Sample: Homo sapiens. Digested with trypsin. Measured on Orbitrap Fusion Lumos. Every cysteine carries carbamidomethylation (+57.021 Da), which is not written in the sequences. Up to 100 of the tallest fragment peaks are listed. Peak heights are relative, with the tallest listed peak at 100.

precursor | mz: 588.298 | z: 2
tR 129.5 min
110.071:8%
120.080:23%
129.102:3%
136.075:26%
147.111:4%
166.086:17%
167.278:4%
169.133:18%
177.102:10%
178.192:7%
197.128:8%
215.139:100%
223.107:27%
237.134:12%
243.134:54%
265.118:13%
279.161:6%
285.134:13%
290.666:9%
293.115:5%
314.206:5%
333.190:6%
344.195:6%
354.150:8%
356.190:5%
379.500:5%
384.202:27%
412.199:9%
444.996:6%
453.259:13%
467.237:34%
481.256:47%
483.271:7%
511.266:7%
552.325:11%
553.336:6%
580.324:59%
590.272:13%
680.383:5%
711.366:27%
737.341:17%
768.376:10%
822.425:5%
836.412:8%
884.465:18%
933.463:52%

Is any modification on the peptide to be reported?
No modifications to list.

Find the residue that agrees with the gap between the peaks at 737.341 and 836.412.
A difference of 99.071 is observed; it matches valine (V), residue mass 99.068.

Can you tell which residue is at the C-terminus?
The residue is phenylalanine (F).

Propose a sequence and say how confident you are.
IEPVFHVMGF (near certain)

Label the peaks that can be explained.
110.071 -> imm. H; 120.080 -> imm. F; 166.086 -> y1; 169.133 -> internal PV-CO; 197.128 -> internal PV; 215.139 -> a2; 223.107 -> y2; 237.134 -> internal HV; 243.134 -> b2; 285.134 -> internal FH; 344.195 -> internal PVF; 354.150 -> y3; 384.202 -> internal VFH; 467.237 -> y8^2+; 481.256 -> internal PVFH; 483.271 -> internal VFHV; 580.324 -> internal PVFHV; 590.272 -> y5; 711.366 -> internal PVFHVM; 737.341 -> y6; 836.412 -> y7; 933.463 -> y8

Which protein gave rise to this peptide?
BOS complex subunit NOMO1 (NOMO1, Q15155), residues 320 to 329 (shared; other genes: 2).

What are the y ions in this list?
y1, y2, y3, y5, y6, y7 and y8.

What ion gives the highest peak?
That's a2 at m/z 215.139, in other words the first 2 residues (IE), charge 1+, minus CO.

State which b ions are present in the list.
b2.